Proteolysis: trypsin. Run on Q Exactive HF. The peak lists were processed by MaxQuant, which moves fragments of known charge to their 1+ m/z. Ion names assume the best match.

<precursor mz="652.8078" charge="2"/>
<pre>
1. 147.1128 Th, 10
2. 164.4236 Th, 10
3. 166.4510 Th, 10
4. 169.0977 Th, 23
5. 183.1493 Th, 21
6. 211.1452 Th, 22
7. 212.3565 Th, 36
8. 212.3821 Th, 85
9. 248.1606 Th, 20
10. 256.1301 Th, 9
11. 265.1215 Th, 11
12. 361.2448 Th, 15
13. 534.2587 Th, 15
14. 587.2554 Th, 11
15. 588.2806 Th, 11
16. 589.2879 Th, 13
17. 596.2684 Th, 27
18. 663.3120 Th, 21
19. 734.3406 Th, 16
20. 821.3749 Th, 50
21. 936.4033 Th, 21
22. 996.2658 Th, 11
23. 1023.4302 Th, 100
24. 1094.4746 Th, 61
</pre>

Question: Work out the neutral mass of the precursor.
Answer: 1303.601 Da [(m/z − 1.00728) × 2].

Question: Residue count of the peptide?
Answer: Its length is 13 residues.

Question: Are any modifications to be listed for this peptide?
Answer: None.

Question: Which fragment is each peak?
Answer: 169.0977 = PA internal, 183.1493 = a2, 211.1452 = b2, 256.1301 = PAS internal, 534.2587 = y5, 587.2554 = y12-H2O^2, 596.2684 = y12^2, 663.3120 = y6, 734.3406 = y7, 821.3749 = y8, 936.4033 = y9, 1023.4302 = y10, 1094.4746 = y11

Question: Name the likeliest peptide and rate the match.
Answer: LPASDSAEASNSR
Probability correct: 99%

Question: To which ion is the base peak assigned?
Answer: Ion y10 is the peak at m/z 1023.4302: the last 10 residues (SDSAEASNSR), charge 1+.

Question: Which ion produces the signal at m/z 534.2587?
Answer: m/z 534.2587 corresponds to y5, i.e. the last 5 residues (ASNSR), charge 1+.

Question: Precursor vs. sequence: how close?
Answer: Error in ppm: +0.5 (calculated m/z 652.8075).